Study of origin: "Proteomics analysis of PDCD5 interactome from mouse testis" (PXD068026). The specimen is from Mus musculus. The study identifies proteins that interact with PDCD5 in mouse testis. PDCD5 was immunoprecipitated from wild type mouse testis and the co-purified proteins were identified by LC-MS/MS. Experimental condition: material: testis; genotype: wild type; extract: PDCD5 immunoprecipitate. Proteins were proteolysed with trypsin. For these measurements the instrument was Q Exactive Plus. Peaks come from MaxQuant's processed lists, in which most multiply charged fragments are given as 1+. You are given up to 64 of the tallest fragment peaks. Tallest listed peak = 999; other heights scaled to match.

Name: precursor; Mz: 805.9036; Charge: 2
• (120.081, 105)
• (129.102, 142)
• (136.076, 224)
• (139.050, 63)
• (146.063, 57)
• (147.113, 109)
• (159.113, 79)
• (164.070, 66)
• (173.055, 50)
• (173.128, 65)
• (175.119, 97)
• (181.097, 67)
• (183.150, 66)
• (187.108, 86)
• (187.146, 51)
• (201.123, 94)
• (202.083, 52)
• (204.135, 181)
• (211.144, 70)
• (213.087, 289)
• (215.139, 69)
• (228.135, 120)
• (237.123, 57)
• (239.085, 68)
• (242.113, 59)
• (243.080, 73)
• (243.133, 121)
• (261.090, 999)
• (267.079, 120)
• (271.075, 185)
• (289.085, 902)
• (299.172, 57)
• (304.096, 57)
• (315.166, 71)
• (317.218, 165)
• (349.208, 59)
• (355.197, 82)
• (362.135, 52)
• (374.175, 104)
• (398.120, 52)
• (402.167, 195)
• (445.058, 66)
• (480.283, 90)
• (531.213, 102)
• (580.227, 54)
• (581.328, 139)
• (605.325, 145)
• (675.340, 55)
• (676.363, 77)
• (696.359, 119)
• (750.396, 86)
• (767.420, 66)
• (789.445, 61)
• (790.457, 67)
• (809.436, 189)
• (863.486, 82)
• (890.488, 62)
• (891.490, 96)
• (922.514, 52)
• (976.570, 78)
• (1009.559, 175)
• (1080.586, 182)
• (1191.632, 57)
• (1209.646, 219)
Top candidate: (+26.02)-DM(+15.99)LEASILDTYLGK
Confidence: 85%
Modifications: an acetaldehyde adduct on the N-terminus and oxidation on M2
Calculated monoisotopic mass: 1609.7909 Da
Error: +1.1 ppm
Intensity explained: 64%
Precursor neutral mass: 1609.793 Da
Interpreted peaks: {"147.113": "y1 +K", "204.135": "y2 +G", "317.218": "y3 +L", "480.283": "y4 +Y", "581.328": "y5 +T", "696.359": "y6 +D", "809.436": "y7 +L", "922.514": "y8 +I", "1009.559": "y9 +S", "1080.586": "y10 +A", "1209.646": "y11 +E", "605.325": "y11 2+", "289.085": "b2 +(+26.02)-DM(+15.99)", "402.167": "b3 +L", "531.213": "b4 +E", "129.102": "y1-H2O", "187.108": "y2-NH3", "1191.632": "y11-H2O", "271.075": "b2-H2O", "261.090": "a2", "374.175": "a3", "173.128": "internal-SI-CO", "201.123": "internal-SI", "215.139": "internal-LE-CO", "243.133": "internal-LE", "136.076": "imm(Y)"}